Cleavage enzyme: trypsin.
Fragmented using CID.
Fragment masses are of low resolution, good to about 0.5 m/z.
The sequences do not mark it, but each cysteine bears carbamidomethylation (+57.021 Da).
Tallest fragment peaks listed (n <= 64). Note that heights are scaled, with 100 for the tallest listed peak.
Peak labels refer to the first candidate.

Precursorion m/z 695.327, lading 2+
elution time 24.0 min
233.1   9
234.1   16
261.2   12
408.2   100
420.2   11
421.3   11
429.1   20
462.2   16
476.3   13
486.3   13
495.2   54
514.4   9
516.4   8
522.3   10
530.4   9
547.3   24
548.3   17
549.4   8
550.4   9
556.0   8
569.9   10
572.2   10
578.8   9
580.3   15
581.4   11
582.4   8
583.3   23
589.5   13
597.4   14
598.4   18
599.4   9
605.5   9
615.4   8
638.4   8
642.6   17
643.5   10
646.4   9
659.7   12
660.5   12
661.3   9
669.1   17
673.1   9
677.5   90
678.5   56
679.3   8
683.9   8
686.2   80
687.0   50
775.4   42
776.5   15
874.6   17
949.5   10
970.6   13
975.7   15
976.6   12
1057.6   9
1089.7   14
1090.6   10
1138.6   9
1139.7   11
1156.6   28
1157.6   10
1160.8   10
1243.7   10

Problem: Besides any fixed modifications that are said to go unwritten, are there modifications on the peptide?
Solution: No, none to report.

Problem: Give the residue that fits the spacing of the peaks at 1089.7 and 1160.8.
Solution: The interval measures 71.1 and matches alanine (A), residue mass 71.0.

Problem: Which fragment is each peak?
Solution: y4 at 476.3, y5 +A at 547.3, y6 +V at 646.4, y7 +E at 775.4, y8 +V at 874.6, y9 +T at 975.7, y10 +N at 1089.7, y11 +A at 1160.8, y12++ +D at 638.4, b5 at 516.4, b6 +V at 615.4, b12 at 1243.7, y5-NH3 at 530.4, b6-H2O at 597.4, b6-NH3 at 598.4, p-H2O++ at 686.2, b6-NH3 M+1 at 599.4, y7 M+1 at 776.5, y9 M+1 at 976.6, y10 M+1 at 1090.6

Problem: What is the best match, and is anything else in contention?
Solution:
1. NDANTVEVADDVK [very strong, 99%]

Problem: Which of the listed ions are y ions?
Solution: y4, y5, y6, y7, y8, y9, y10, y11 and y12.

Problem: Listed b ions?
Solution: b5, b6 and b12.